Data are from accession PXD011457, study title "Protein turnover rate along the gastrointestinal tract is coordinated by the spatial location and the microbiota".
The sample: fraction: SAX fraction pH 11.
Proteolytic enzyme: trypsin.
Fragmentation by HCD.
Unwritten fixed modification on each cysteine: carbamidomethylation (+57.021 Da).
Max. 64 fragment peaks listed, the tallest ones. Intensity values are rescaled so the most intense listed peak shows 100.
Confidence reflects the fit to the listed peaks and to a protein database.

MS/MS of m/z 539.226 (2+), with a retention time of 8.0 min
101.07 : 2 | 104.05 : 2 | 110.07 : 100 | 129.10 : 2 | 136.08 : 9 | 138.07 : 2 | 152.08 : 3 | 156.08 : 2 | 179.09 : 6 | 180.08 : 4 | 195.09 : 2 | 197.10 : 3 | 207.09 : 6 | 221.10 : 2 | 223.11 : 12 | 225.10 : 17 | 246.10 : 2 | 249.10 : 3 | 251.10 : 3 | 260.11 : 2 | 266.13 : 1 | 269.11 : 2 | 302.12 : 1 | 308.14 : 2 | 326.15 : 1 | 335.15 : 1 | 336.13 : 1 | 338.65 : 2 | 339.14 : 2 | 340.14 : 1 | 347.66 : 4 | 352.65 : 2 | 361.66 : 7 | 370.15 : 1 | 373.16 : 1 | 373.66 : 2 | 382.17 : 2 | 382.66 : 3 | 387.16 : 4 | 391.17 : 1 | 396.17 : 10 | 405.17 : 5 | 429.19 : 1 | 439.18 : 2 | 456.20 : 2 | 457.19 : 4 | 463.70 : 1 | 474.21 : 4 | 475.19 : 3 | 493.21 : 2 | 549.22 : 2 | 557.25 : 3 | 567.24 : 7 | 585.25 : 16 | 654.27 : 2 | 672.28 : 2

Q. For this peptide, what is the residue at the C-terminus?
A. S, that is, serine.

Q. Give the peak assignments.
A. 269.11 -> y2 +YS, 493.21 -> y4 +HS, 225.10 -> b2 +HS, 326.15 -> b3 +T, 457.19 -> b4 +M, 585.25 -> b5 +Q, 361.66 -> b6++ +H, 405.17 -> b7++ +S, 251.10 -> y2-H2O, 475.19 -> y4-H2O, 207.09 -> b2-H2O, 308.14 -> b3-H2O, 439.18 -> b4-H2O, 567.24 -> b5-H2O, 352.65 -> b6-H2O++, 396.17 -> b7-H2O++, 197.10 -> a2, 429.19 -> a4, 557.25 -> a5, 260.11 -> internal MQ, 266.13 -> internal QH, 101.07 -> immonium Q, 104.05 -> immonium M, 110.07 -> immonium H, 136.08 -> immonium Y

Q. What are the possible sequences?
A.
#1 HSTMQHSYS (prob. 0.99)